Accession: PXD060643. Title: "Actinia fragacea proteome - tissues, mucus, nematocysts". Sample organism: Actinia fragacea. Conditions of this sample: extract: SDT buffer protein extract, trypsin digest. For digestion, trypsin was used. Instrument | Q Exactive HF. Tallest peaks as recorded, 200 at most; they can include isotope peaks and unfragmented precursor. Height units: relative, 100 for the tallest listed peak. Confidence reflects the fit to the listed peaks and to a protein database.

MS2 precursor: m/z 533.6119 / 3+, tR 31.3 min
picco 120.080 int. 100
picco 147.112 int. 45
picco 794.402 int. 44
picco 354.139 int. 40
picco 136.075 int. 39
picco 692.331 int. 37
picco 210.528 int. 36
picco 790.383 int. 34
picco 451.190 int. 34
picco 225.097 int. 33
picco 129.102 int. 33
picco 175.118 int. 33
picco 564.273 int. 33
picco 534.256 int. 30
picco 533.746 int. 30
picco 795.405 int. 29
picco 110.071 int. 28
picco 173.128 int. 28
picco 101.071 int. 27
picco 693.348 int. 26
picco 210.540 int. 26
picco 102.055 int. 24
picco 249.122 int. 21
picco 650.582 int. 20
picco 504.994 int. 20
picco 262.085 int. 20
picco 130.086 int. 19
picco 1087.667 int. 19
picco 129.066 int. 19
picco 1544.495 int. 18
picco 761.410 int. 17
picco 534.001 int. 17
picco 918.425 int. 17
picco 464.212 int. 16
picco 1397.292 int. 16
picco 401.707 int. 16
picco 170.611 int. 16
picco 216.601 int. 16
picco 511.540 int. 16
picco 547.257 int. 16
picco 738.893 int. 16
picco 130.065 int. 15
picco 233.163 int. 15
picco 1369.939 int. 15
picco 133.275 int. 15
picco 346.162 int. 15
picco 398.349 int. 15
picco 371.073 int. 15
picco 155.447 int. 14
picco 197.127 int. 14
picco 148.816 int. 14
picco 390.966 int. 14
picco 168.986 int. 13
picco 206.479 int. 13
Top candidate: SHEPLQITC(+57.02)TSVVK [very strong]
PTMs: carbamidomethylation on C9; Theoretical neutral mass: 1597.8134 Da; Mass error: +0.3 ppm; Stretches of unproven order: S1-H2, T8-S11
Labelled peaks: 101.071 = immonium Q, 102.055 = immonium E, 110.071 = immonium H, 129.102 = y1-H2O+, 130.086 = y1-NH3+, 147.112 = y1+, 173.128 = y3++, 225.097 = b2+, 354.139 = b3+, 451.190 = b4+, 564.273 = b5+, 692.331 = b6+, 794.402 = y7+, 795.405 = y7+ iso1